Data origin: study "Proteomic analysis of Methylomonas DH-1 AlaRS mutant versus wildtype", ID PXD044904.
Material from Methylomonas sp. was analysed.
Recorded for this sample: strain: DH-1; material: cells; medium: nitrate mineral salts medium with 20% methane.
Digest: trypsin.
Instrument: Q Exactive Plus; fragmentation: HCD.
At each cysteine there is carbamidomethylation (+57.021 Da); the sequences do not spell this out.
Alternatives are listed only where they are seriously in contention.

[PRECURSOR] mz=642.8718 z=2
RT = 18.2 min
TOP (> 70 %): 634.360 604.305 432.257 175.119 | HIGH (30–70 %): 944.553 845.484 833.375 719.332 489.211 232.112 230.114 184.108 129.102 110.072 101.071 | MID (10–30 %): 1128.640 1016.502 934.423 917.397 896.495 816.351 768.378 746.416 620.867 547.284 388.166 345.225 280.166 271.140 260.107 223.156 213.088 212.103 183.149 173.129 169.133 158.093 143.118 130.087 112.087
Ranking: {"RLQIQEQLTR": 0.90}
PTMs: none | Precursor error: -1.5 ppm | Share of listed intensity explained: 23% | Bonds covered: 3 of 9 | Precursor neutral mass: 1283.729 Da | Stretches of unproven order: L2-Q7, L8-T9
Annotation:
mz,ion
101.07,imm(Q)
112.09,imm(R-17)
158.09,y1-17
175.12,y1
634.36,p-17^2
896.50,b7
1128.64,y9